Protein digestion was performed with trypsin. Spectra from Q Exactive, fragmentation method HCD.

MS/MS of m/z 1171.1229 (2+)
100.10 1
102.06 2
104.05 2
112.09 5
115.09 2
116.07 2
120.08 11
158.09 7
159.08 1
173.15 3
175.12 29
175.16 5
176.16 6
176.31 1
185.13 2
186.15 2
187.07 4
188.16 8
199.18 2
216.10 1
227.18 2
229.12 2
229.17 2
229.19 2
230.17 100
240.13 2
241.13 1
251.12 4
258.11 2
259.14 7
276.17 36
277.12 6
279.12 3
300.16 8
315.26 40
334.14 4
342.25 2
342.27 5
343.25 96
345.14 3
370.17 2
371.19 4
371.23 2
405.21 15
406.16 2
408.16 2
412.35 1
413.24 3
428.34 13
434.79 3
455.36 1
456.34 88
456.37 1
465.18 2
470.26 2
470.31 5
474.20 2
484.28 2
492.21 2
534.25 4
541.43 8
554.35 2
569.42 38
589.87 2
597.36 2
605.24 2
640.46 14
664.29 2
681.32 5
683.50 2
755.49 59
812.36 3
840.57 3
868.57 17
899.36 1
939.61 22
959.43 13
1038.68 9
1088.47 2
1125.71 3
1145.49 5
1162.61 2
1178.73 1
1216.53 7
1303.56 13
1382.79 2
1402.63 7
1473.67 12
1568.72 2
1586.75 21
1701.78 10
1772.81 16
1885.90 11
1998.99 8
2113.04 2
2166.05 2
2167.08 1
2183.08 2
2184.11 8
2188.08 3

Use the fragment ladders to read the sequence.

The 2+ precursor ion, m/z 1171.1229, has neutral mass 2340.231 Da.

Series: y; read from: C-terminus; start: water plus a proton (19.018):
y1 175.12: +156.10 = R
y2 276.17: +101.05 = T
y3 405.21: +129.04 = E
y4 534.25: +129.04 = E
y5 681.32: +147.07 = F
y6 812.36: +131.04 = M
y7 959.43: +147.07 = F
y8 1088.47: +129.04 = E
y9 1145.49: +57.02 = G
y10 1216.53: +71.04 = A
y11 1303.56: +87.03 = S
y12 1402.63: +99.07 = V
y13 1473.67: +71.04 = A
y14 1586.75: +113.08 = L/I
y15 1701.78: +115.03 = D
y16 1772.81: +71.03 = A
y17 1885.90: +113.09 = L/I
y18 1998.99: +113.09 = L/I
Spacing between the final y ion and MH+: 342.25 = L/I with the terminal +229.16

The b series is read from the N-terminus and starts from a proton (1.007):
b1 343.25: +342.24 = L/I with the terminal +229.16
b2 456.34: +113.09 = L/I
b3 569.42: +113.08 = L/I
b4 640.46: +71.04 = A
b5 755.49: +115.03 = D
b6 868.57: +113.08 = L/I
b7 939.61: +71.04 = A
b8 1038.68: +99.07 = V
b9 1125.71: +87.03 = S

matched_peptide = [TMT6plex]-LLIADLAVSAGEFMFEETR; calculated_mass = 2340.224 Da. The steps do not tell L from I, so the letters chosen there are not shown by the ladders.

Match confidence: 99%
Assigned peaks:
| m/z | ion |
|---|---|
| 102.06 | E immonium |
| 104.05 | M immonium |
| 112.09 | R-NH3 immonium |
| 120.08 | F immonium |
| 158.09 | y1-NH3 |
| 159.08 | internal SA |
| 175.12 | y1 |
| 185.13 | internal IA |
| 187.07 | internal AD |
| 199.18 | internal LI-CO |
| 216.10 | internal SAG |
| 227.18 | internal LI |
| 229.12 | internal DL |
| 230.17 | cleaved tag |
| 251.12 | internal FM-CO |
| 258.11 | internal AGE |
| 259.14 | y2-NH3 |
| 276.17 | y2 |
| 277.12 | internal EF |
| 279.12 | internal FM |
| 300.16 | internal IAD |
| 315.26 | a1 |
| 334.14 | internal GEF |
| 343.25 | b1 |
| 345.14 | internal SAGE |
| 371.19 | internal ADLA |
| 371.23 | internal LAVS |
| 405.21 | y3 |
| 406.16 | internal FEE |
| 408.16 | internal EFM |
| 413.24 | internal LIAD |
| 428.34 | a2 |
| 456.34 | b2 |
| 465.18 | internal GEFM |
| 534.25 | y4 |
| 541.43 | a3 |
| 569.42 | b3 |
| 640.46 | b4 |
| 664.29 | y5-NH3 |
| 681.32 | y5 |
| 755.49 | b5 |
| 812.36 | y6 |
| 840.57 | a6 |
| 868.57 | b6 |
| 939.61 | b7 |
| 959.43 | y7 |
| 1038.68 | b8 |
| 1088.47 | y8 |
| 1125.71 | b9 |
| 1145.49 | y9 |
| 1162.61 | p-NH3^2 |
| 1178.73 | b10-H2O |
| 1216.53 | y10 |
| 1303.56 | y11 |
| 1402.63 | y12 |
| 1473.67 | y13 |
| 1586.75 | y14 |
| 1701.78 | y15 |
| 1772.81 | y16 |
| 1885.90 | y17 |
| 1998.99 | y18 |